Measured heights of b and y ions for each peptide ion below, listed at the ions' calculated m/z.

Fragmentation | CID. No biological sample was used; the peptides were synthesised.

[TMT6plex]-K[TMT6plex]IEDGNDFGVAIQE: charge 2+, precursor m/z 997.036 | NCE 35
460.240 2 y(4)
587.428 2 b(1)
616.330 24 y(6)
689.374 6 b(8)++
700.512 2 b(2)
717.885 25 b(9)++
763.398 3 y(7)
767.419 46 b(10)++
802.938 100 b(11)++
829.555 4 b(3)
859.480 44 b(12)++
923.509 40 b(13)++
944.582 22 b(4)
1049.490 2 y(10)
1115.646 2 b(6)
1230.673 14 b(7)
1377.741 5 b(8)
1434.763 2 b(9)
1533.831 8 b(10)
1604.868 5 b(11)
1717.953 5 b(12)

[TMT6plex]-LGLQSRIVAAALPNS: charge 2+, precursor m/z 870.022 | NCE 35
317.146 11 y(3)
343.254 3 b(1)
400.276 2 b(2)
430.230 4 y(4)
513.360 3 b(3)
548.856 4 b(8)++
584.374 6 b(9)++
619.893 32 b(10)++
641.418 10 b(4)
643.341 2 y(7)
655.411 98 b(11)++
711.953 100 b(12)++
728.450 1 b(5)
760.480 9 b(13)++
817.501 35 b(14)++
884.552 2 b(6)
997.636 2 b(7)
1011.595 1 y(10)
1096.704 7 b(8)
1098.627 3 y(11)
1167.741 7 b(9)
1226.685 2 y(12)
1238.778 9 b(10)
1309.815 19 b(11)
1396.791 6 y(14)
1422.899 52 b(12)

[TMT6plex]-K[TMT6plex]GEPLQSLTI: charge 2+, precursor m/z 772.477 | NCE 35
346.234 2 y(3)
492.318 13 b(5)++
556.347 59 b(6)++
561.324 1 y(5)
587.428 13 b(1)
599.863 97 b(7)++
644.450 10 b(2)
656.405 100 b(8)++
706.929 76 b(9)++
957.525 1 y(9)
983.629 12 b(5)
1111.688 12 b(6)
1198.720 3 b(7)
1311.804 3 b(8)

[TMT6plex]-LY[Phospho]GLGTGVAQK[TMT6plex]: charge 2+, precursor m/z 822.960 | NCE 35
343.254 10 b(1)
376.276 24 y(1)
504.334 9 y(2)
575.371 30 y(3)
586.284 12 b(2)
643.305 9 b(3)
674.440 9 y(4)
731.461 20 y(5)
756.389 21 b(4)
813.411 100 b(5)
832.509 8 y(6)
889.530 25 y(7)
971.480 3 b(7)
1002.615 5 y(8)
1059.636 16 y(9)
1070.548 20 b(8)
1141.586 12 b(9)
1269.644 17 b(10)
1302.666 7 y(10)

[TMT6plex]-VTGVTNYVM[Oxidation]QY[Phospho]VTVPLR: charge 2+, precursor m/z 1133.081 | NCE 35
329.239 5 b(1)
385.256 100 y(3)
430.286 8 b(2)
484.324 14 y(4)
487.308 18 b(3)
585.372 25 y(5)
586.376 34 b(4)
684.440 15 y(6)
687.424 19 b(5)
732.852 1 y(11)++
789.873 1 y(12)++
801.467 29 b(6)
918.442 2 y(15)++
927.470 12 y(7)
964.530 40 b(7)
968.966 2 y(16)++
1055.529 9 y(8)
1063.599 70 b(8)
1202.564 29 y(9)
1210.634 14 b(9)
1301.632 18 y(10)
1338.693 7 b(10)
1464.696 16 y(11)
1578.739 13 y(12)
1581.722 10 b(11)
1679.786 28 y(13)
1680.791 22 b(12)
1778.855 4 y(14)
1781.838 8 b(13)
1835.876 8 y(15)
1880.907 49 b(14)
1936.924 16 y(16)

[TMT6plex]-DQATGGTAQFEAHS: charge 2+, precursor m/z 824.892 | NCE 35
243.109 5 y(2)
314.146 7 y(3)
345.197 13 b(1)
443.188 6 y(4)
445.704 2 y(8)++
473.256 7 b(2)
474.215 1 y(9)++
544.293 12 b(3)
588.768 2 y(12)++
590.257 11 y(5)
645.341 16 b(4)
702.362 10 b(5)
718.315 4 y(6)
759.383 9 b(6)
772.371 96 b(13)++
789.353 8 y(7)
860.431 17 b(7)
890.400 2 y(8)
931.468 24 b(8)
947.422 3 y(9)
1004.443 7 y(10)
1059.527 47 b(9)
1105.491 7 y(11)
1176.528 3 y(12)
1206.595 21 b(10)
1304.587 5 y(13)
1335.638 50 b(11)
1406.675 100 b(12)

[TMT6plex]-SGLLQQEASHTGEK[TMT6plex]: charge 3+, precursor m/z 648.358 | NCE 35
317.202 3 b(1)
374.224 2 b(2)
376.276 27 y(1)
400.727 26 y(5)++
444.243 12 y(6)++
479.761 17 y(7)++
487.308 25 b(3)
505.318 12 y(2)
544.283 8 y(8)++
562.340 100 y(3)
600.392 39 b(4)
608.312 4 y(9)++
640.843 11 b(10)++
663.387 90 y(4)
672.341 2 y(10)++
691.367 58 b(11)++
719.878 2 b(12)++
728.450 34 b(5)
784.399 26 b(13)++
785.425 12 y(12)++
800.446 20 y(5)
813.936 9 y(13)++
856.509 11 b(6)
887.478 17 y(6)
958.516 9 y(7)
985.552 19 b(7)
1056.589 18 b(8)
1087.558 3 y(8)
1143.621 24 b(9)

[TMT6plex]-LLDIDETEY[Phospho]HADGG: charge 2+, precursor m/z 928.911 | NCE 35
343.254 16 b(1)
414.632 4 y(7)++
456.184 16 y(5)
465.155 1 y(8)++
529.677 5 y(9)++
571.365 34 b(3)
587.190 16 y(10)++
643.732 3 y(11)++
684.449 29 b(4)
699.213 22 y(6)
757.788 10 y(13)++
769.852 38 b(10)++
799.476 37 b(5)
805.371 27 b(11)++
828.256 14 y(7)
862.885 100 b(12)++
891.395 36 b(13)++
1029.567 10 b(7)
1058.346 5 y(9)
1158.609 17 b(8)
1173.373 3 y(10)
1286.457 10 y(11)
1401.484 19 y(12)
1514.568 5 y(13)
1538.698 6 b(10)
1609.735 1 b(11)

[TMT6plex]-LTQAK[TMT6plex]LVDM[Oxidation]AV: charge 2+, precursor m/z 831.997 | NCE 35
343.254 4 b(1)
444.302 2 b(2)
500.831 7 b(5)++
557.373 11 b(6)++
572.361 2 b(3)
606.908 20 b(7)++
643.398 5 b(4)
664.421 100 b(8)++
737.939 13 b(9)++
773.457 32 b(10)++
1000.656 2 b(5)
1020.596 2 y(7)
1091.633 1 y(8)
1113.740 2 b(6)
1212.808 2 b(7)
1320.740 2 y(10)

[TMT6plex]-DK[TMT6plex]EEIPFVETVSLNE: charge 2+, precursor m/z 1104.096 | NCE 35
345.197 4 b(1)
462.219 1 y(4)
659.376 15 b(7)++
662.336 1 y(6)
702.455 2 b(2)
708.911 36 b(8)++
773.432 54 b(9)++
791.378 2 y(7)
823.956 35 b(10)++
831.498 7 b(3)
873.490 42 b(11)++
917.006 35 b(12)++
960.540 23 b(4)
973.548 10 b(13)++
1030.569 67 b(14)++
1073.624 100 b(5)
1134.568 10 y(10)
1170.677 1 b(6)
1247.652 2 y(11)
1317.745 11 b(7)
1416.814 22 b(8)
1545.856 14 b(9)
1646.904 5 b(10)
1745.973 5 b(11)
1862.995 4 y(14)

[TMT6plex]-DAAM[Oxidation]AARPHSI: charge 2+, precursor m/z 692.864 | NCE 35
340.696 4 y(6)++
345.197 100 b(1)
356.193 6 y(3)
416.234 42 b(2)
453.246 58 y(4)
466.745 38 b(7)++
487.271 54 b(3)
520.769 2 y(10)++
583.801 29 b(9)++
609.347 27 y(5)
627.317 27 b(10)++
634.307 27 b(4)
680.384 17 y(6)
705.344 10 b(5)
751.421 42 y(7)
776.381 23 b(6)
898.456 19 y(8)
932.482 65 b(7)
969.493 21 y(9)
1040.531 56 y(10)
1166.594 23 b(9)

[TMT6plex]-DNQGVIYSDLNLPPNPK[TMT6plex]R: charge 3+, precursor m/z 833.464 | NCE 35
315.218 4 y(3)++
345.197 7 b(1)
372.240 3 y(4)++
420.766 3 y(5)++
459.240 4 b(2)
469.293 43 y(6)++
525.835 9 y(7)++
582.856 6 y(8)++
587.299 8 b(3)
629.430 8 y(3)
639.398 100 y(9)++
644.320 16 b(4)
696.912 4 y(10)++
740.428 7 y(11)++
743.389 38 b(5)
821.959 10 y(12)++
840.525 9 y(5)
856.473 29 b(6)
878.501 10 y(13)++
928.036 6 y(14)++
937.578 64 y(6)
956.546 17 y(15)++
1019.536 13 b(7)
1020.576 11 y(16)++
1050.662 4 y(7)
1077.597 13 y(17)++
1106.568 6 b(8)
1162.636 15 b(17)++
1164.705 15 y(8)
1221.595 40 b(9)
1277.789 2 y(9)
1334.679 4 b(10)
1448.722 9 b(11)
1479.848 2 y(11)
1561.806 13 b(12)